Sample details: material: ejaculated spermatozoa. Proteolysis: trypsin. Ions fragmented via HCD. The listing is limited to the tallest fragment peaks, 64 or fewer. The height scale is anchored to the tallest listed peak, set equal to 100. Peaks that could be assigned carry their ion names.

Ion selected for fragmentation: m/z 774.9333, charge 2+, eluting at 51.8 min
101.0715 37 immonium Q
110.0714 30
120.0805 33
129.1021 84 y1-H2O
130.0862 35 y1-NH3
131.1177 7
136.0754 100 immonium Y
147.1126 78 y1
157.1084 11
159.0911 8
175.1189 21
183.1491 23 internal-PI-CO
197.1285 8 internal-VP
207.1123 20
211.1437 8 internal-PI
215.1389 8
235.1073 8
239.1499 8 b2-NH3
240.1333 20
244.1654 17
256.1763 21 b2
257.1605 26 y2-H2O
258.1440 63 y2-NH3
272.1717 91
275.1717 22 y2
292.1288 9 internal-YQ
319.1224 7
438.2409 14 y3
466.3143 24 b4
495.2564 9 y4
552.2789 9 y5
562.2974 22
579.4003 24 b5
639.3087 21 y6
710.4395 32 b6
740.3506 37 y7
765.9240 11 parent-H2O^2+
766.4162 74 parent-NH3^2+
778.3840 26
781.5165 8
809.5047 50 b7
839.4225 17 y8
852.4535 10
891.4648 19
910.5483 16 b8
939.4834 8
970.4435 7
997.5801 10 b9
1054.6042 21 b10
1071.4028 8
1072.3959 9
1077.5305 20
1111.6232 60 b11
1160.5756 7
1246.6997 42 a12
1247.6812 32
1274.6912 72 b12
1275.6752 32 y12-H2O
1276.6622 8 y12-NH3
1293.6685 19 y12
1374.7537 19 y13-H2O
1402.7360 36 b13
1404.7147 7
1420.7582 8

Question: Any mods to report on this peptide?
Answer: No reportable modification.

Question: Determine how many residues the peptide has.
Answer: Length: 14 residues.

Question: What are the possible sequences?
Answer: RVPILMVTSGGYQK (0.99)

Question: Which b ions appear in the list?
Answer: b2, b4, b5, b6, b7, b8, b9, b10, b11, b12 and b13.

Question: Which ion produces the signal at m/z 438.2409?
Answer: m/z 438.2409 is labelled y3, which refers to the last 3 residues (YQK), charge 1+.